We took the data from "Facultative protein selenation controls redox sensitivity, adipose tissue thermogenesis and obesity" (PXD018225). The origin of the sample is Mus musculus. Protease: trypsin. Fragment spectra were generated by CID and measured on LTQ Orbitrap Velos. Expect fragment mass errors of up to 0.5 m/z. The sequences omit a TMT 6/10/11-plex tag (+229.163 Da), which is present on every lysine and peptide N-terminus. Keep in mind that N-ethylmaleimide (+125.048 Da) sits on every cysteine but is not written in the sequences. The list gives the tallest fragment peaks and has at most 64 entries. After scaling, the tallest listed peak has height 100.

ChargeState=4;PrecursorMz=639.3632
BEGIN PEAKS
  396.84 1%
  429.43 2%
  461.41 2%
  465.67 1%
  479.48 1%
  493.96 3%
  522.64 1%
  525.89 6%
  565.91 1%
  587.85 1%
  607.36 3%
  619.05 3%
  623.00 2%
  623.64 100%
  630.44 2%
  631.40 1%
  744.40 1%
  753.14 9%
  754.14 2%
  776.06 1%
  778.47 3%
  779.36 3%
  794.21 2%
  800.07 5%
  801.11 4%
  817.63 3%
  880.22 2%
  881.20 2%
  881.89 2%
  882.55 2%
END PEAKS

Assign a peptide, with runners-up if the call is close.
KLTELSMQDEELM[Oxidation]KR
Est. probability: 99%

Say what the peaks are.
525.89 -> y6 2+, 619.05 -> y13 3+, 753.14 -> b9 2+, 817.63 -> b10 2+, 881.89 -> b11 2+

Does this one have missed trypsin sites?
2 in total, after K1 and K14.

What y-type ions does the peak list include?
y6 and y13.